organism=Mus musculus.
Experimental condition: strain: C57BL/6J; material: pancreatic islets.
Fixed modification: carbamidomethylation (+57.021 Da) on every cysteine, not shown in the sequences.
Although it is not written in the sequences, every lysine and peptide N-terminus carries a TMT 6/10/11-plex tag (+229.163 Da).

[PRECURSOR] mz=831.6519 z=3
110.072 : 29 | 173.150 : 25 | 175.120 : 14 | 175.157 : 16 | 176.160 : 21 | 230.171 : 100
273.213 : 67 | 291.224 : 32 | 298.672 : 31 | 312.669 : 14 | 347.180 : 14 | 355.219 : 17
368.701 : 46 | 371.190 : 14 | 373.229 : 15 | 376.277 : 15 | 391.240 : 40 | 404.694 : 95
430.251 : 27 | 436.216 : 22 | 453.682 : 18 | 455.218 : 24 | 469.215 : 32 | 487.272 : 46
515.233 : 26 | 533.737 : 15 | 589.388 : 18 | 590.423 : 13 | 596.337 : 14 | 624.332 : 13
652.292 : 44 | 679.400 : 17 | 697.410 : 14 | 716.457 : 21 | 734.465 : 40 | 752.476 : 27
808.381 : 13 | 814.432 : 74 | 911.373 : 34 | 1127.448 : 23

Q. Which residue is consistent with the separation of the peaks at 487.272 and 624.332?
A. Measured gap 137.060 versus residue mass 137.059: a match to histidine (H).

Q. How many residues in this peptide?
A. 21 residues.

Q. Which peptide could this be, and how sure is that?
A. AEGHS[+79.9663]DEESDSEGSDSESSSR
Est. probability: 99%

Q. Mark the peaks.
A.
230.171,whole tag
404.694,b6-H3PO4++
273.213,a1
487.272,b3
652.292,y6
911.373,y9
469.215,b7-H3PO4++
110.072,imm(H)
430.251,b2
1127.448,y11
436.216,y4
453.682,b6++
533.737,b8-H3PO4++
312.669,b4++
596.337,a4
347.180,b5-H3PO4++
175.120,y1
624.332,b4
808.381,b6-H3PO4

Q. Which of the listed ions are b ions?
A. b2, b3, b4 and b6.

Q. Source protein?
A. Serine/threonine-protein kinase 26 (Stk26, Q99JT2), residues 296 to 316.

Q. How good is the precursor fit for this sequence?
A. The mass error is +1.6 ppm, as the calculated m/z is 831.6506.